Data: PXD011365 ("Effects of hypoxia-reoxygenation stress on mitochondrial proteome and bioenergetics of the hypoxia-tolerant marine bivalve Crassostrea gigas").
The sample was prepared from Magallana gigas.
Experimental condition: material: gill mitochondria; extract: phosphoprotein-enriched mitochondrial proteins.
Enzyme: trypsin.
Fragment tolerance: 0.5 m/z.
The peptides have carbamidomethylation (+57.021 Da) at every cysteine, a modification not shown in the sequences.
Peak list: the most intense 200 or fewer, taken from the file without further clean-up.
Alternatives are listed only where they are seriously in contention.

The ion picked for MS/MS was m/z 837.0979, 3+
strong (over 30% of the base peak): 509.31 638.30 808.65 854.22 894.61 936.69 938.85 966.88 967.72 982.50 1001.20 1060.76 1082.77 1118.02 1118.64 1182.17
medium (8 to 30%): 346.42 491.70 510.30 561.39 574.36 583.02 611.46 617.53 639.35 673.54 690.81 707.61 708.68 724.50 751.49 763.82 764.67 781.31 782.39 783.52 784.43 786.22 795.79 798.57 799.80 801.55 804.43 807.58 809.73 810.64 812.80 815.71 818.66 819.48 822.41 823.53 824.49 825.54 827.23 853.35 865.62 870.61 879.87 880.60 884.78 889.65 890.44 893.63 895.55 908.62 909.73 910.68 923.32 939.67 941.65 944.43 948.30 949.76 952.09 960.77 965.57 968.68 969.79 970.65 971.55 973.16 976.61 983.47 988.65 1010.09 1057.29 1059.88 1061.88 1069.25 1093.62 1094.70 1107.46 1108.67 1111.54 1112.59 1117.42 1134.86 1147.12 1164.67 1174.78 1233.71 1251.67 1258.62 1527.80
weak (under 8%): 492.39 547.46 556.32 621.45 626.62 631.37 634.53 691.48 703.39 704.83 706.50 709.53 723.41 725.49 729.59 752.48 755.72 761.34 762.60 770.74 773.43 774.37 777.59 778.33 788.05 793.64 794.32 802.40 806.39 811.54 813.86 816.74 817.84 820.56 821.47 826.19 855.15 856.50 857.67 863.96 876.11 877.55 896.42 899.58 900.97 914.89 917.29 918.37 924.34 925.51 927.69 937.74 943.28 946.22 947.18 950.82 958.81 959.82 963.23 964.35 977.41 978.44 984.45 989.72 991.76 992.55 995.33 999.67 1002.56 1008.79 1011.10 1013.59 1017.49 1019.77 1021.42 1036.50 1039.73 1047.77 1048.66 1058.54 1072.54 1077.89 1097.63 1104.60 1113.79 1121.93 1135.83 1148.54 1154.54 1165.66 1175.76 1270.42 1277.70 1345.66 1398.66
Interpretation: IGIAGQALGIAQASFECAIEYAQK
Confidence in the match: confident, 99%
Modifications: only the fixed ones
Chemical formula: C111H177N29O35S
Matched intensity: 36%
Observed mass: 2508.272 Da
Ion assignments: 509.31 [y4], 510.30 [y4 M+1], 583.02 [b13(2+)], 611.46 [b7], 638.30 [y5], 639.35 [y5 M+1], 673.54 [y11(2+)], 706.50 [b8-H2O], 724.50 [b8], 725.49 [b8 M+1], 751.49 [y6], 752.48 [y6 M+1], 764.67 [b16(2+)], 804.43 [y7-H2O], 808.65 [y14(2+)], 822.41 [y7], 877.55 [b10-NH3], 893.63 [y16(2+)], 894.61 [b10], 895.55 [b10 M+1], 936.69 [b19(2+)], 965.57 [b11], 982.50 [y8], 983.47 [y8 M+1], 1001.20 [b20(2+)], 1082.77 [b21(2+)], 1093.62 [b12], 1094.70 [b12 M+1], 1111.54 [y9], 1112.59 [y9 M+1], 1118.02 [b22(2+)], 1164.67 [b13], 1165.66 [b13 M+1], 1182.17 [b23(2+)], 1233.71 [b14-H2O], 1251.67 [b14], 1258.62 [y10], 1345.66 [y11], 1527.80 [b16]